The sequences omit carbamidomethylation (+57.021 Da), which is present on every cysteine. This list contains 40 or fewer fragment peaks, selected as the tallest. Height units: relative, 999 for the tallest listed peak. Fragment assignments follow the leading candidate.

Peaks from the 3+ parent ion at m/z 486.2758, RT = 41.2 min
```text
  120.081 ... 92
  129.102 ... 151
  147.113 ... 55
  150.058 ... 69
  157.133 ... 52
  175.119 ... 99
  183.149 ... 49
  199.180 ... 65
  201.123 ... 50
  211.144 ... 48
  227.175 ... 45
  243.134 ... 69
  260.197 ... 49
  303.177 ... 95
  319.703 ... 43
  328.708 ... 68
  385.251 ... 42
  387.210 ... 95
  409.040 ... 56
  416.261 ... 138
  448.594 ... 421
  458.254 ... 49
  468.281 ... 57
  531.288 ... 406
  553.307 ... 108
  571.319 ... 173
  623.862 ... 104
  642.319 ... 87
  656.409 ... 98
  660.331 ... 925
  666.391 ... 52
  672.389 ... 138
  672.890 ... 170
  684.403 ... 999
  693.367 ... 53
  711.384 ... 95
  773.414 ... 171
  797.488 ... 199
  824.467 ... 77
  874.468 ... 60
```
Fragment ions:
| m/z | ion |
|---|---|
| 175.119 | y1 +R |
| 303.177 | y2 +Q |
| 416.261 | y3 +L |
| 531.288 | y4 +D |
| 660.331 | y5 +E |
| 773.414 | y6 +I |
| 387.210 | y6²⁺ |
| 571.319 | b5 |
| 684.403 | b6 +L |
| 797.488 | b7 +I |
| 642.319 | y5-H2O |
| 553.307 | b5-H2O |
| 666.391 | b6-H2O |
| 656.409 | a6 |
| 199.180 | internal LI-CO |
| 201.123 | internal SL |
| 227.175 | internal LI |
| 243.134 | internal IE |
What it could be:
  ERVVSLIEDLQR: near certain
PTMs: none | Chemical formula: C62H109N19O21 | Calculated monoisotopic mass: 1455.8045 Da | Error: +0.7 ppm | Intensity explained: 66% | Cleavages seen: 7 of 11

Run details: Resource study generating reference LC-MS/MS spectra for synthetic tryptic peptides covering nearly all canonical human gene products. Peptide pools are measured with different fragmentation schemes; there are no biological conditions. Sample conditions: run type: standard. The data were collected using HCD fragmentation. Material: synthetic peptides.